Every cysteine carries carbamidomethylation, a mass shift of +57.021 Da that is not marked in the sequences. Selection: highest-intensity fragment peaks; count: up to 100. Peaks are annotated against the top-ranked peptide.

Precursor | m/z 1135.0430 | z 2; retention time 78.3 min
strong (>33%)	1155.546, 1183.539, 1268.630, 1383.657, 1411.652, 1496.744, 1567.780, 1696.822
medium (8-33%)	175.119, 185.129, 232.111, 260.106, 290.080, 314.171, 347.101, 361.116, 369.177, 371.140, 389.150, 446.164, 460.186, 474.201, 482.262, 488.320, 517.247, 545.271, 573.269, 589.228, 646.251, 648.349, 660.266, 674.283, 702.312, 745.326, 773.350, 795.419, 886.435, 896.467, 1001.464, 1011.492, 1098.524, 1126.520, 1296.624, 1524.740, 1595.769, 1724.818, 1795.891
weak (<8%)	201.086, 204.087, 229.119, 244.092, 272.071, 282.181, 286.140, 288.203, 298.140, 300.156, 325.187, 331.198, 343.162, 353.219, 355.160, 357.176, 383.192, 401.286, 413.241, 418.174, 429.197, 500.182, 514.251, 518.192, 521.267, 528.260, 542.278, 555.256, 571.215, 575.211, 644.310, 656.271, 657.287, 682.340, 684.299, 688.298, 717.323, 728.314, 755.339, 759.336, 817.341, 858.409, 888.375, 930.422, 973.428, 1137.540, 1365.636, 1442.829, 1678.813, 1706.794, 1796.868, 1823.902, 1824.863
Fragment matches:
175.119,y1 +R
288.203,y2 +I
401.286,y3 +L
488.320,y4 +S
648.349,y5 +C
795.419,y6 +F
896.467,y7 +T
1011.492,y8 +D
1098.524,y9 +S
1155.546,y10 +G
1268.630,y11 +I
1383.657,y12 +D
1496.744,y13 +I
1567.780,y14 +A
1696.822,y15 +E
1795.891,y16 +V
185.129,b2 +IA
314.171,b3 +E
474.201,b4 +C
573.269,b5 +V
702.312,b6 +E
773.350,b7 +A
886.435,b8 +I
1001.464,b9 +D
1137.540,y10-H2O
1365.636,y12-H2O
1678.813,y15-H2O
555.256,b5-H2O
684.299,b6-H2O
755.339,b7-H2O
201.086,internal AE
229.119,internal VE
232.111,internal CV-CO
260.106,internal CV
272.071,internal EC-H2O
286.140,internal DIG
290.080,internal EC
300.156,internal VEA
361.116,internal AEC
371.140,internal ECV-H2O
389.150,internal ECV
413.241,internal VEAI
429.197,internal EAID
460.186,internal AECV
518.192,internal ECVE
Rank 1: IAECVEAIDIGSDTFCSLIR (confidence 0.99)
PTMs: only the fixed ones
Elemental formula: C96H157N25O34S2
Calculated monoisotopic mass: 2268.0766 Da
Precursor error: -2.3 ppm
Share of listed intensity explained: 61%
Bond coverage: 18 of 19
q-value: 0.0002
Protein's organism: Psylliodes chrysocephalus
Neutral mass: 2268.071 Da

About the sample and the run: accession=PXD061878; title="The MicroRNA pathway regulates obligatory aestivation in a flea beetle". The sample analysed here came from Psylliodes chrysocephalus. Conditions of this sample: material: whole body, adult females (pool of 4). Protease for the digest: trypsin. Spectra from Q Exactive, fragmentation method HCD.